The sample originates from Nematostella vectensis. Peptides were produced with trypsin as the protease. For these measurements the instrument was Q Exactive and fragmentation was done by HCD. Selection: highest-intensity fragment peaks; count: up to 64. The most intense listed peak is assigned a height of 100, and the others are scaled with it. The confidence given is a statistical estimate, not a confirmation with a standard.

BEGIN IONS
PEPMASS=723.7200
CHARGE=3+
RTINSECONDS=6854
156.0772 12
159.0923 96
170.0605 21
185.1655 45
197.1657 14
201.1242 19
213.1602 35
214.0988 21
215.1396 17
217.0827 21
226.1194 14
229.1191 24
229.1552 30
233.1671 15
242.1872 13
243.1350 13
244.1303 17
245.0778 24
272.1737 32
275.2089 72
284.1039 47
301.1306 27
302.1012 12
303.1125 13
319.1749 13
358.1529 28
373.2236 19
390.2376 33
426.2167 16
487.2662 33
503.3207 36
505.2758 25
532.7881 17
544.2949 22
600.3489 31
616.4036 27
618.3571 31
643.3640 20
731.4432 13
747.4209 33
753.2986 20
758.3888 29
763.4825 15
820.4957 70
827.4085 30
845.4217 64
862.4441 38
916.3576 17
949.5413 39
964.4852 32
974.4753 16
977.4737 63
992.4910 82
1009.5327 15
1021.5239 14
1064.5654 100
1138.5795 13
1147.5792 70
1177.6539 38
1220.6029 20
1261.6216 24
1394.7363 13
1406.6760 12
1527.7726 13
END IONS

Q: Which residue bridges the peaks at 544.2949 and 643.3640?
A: gap=99.0691; residue=valine (V); residue mass=99.0684

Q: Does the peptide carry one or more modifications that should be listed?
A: No, none.

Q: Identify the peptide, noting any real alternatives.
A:
* KLGGGMVDSFLDEGFLLDKK | 99%

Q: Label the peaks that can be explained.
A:
| m/z | ion |
|---|---|
| 201.1242 | int. LD-CO |
| 217.0827 | int. DE-CO |
| 229.1191 | int. LD |
| 242.1872 | b2 |
| 244.1303 | int. DK |
| 245.0778 | int. DE |
| 275.2089 | y2 |
| 302.1012 | int. DEG |
| 303.1125 | int. GGGM |
| 390.2376 | y3 |
| 503.3207 | y4 |
| 532.7881 | y9²⁺ |
| 544.2949 | b6 |
| 616.4036 | y5 |
| 643.3640 | b7 |
| 758.3888 | b8 |
| 763.4825 | y6 |
| 820.4957 | y7 |
| 827.4085 | b9-H2O |
| 845.4217 | b9 |
| 949.5413 | y8 |
| 964.4852 | y18²⁺ |
| 974.4753 | b10-H2O |
| 992.4910 | b10 |
| 1064.5654 | y9 |
| 1177.6539 | y10 |
| 1220.6029 | b12 |
| 1394.7363 | y12-NH3 |
| 1406.6760 | b14 |

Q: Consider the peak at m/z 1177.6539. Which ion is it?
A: m/z 1177.6539, ion y10, the last 10 residues (LDEGFLLDKK), charge 1+.

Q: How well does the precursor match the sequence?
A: The error is +8.9 ppm relative to the theoretical m/z of 723.7135.

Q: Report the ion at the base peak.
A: At m/z 1064.5654: y9, corresponding to the last 9 residues (DEGFLLDKK), charge 1+.

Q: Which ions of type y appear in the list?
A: y2, y3, y4, y5, y6, y7, y8, y9, y10 and y18.